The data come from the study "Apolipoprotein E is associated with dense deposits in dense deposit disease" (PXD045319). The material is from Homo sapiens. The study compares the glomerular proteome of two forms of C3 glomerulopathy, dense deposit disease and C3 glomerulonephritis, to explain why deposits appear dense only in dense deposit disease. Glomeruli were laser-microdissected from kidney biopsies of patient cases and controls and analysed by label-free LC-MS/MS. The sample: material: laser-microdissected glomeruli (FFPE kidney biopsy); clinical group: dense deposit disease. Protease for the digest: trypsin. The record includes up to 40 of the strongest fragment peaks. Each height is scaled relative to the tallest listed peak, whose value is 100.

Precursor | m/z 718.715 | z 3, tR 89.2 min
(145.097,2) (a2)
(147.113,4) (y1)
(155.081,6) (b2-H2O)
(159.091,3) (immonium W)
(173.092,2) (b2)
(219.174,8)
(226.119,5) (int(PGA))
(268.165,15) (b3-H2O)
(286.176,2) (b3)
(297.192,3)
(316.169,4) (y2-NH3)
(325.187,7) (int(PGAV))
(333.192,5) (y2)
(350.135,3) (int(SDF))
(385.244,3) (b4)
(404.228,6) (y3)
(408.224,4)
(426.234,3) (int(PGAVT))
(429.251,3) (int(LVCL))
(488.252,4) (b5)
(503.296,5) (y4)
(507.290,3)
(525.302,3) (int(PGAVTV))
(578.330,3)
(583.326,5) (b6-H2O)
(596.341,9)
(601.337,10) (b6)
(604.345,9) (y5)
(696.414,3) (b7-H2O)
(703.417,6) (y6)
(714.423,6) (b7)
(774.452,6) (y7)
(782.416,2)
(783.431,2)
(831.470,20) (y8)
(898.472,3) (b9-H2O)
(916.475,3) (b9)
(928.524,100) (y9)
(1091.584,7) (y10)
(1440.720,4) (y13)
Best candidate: ATLVCLISDFYPGAVTVAWK 99%
Mods: none
Elemental formula: C102H156N22O27S
Monoisotopic mass: 2153.1231 Da
Share of listed intensity explained: 89%
Bonds covered: 17 of 19
Measured neutral mass: 2153.123 Da
Order not shown by the fragments: A1-T2, S8-D9